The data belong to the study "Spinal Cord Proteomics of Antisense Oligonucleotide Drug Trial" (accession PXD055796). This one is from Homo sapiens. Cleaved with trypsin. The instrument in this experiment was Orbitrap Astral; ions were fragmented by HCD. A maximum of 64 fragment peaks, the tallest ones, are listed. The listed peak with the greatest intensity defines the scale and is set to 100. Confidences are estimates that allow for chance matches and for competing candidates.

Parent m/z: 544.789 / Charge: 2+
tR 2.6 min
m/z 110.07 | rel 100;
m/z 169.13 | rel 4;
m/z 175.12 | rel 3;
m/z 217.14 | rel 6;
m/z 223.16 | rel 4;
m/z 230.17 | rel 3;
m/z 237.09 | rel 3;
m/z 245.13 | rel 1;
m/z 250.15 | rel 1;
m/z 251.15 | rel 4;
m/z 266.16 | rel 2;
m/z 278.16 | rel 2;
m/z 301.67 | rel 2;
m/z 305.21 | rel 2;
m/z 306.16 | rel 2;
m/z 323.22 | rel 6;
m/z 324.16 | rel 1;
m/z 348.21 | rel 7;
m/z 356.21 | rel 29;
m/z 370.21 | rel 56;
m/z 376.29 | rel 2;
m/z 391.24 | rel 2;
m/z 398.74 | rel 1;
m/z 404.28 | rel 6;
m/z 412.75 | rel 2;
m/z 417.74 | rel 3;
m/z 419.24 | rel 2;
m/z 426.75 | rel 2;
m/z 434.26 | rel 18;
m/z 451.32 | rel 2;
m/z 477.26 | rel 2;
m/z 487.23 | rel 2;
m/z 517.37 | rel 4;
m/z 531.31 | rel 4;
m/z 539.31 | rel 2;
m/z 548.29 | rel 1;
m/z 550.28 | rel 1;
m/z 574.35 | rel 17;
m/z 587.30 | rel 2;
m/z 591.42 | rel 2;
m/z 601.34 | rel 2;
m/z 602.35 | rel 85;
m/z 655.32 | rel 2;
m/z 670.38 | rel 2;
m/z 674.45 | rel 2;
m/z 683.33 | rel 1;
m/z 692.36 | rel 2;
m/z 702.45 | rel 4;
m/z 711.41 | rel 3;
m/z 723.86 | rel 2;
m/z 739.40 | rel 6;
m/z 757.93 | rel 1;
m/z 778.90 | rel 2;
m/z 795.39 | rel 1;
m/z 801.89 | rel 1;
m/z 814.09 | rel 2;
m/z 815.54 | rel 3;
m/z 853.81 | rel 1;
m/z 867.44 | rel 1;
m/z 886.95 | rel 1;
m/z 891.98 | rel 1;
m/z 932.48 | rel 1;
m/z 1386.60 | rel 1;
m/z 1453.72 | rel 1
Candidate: [TMTpro]-EPAHLMS [0.75]; or something unlisted [0.25]
Measured neutral mass: 1087.563 Da
Peak labels:
| m/z | ion |
|---|---|
| 110.07 | imm H |
| 217.14 | int(LM-CO) |
| 223.16 | int(HL-CO) |
| 237.09 | y2 |
| 245.13 | int(LM) |
| 251.15 | int(HL) |
| 305.21 | intact tag |
| 306.16 | int(PAH) |
| 370.21 | b4++ |
| 417.74 | b5-H2O++ |
| 419.24 | int(PAHL) |
| 426.75 | b5++ |
| 434.26 | b1 |
| 487.23 | y4 |
| 531.31 | b2 |
| 550.28 | int(PAHLM) |
| 574.35 | a3 |
| 602.35 | b3 |
| 655.32 | y6 |
| 711.41 | a4 |
| 739.40 | b4 |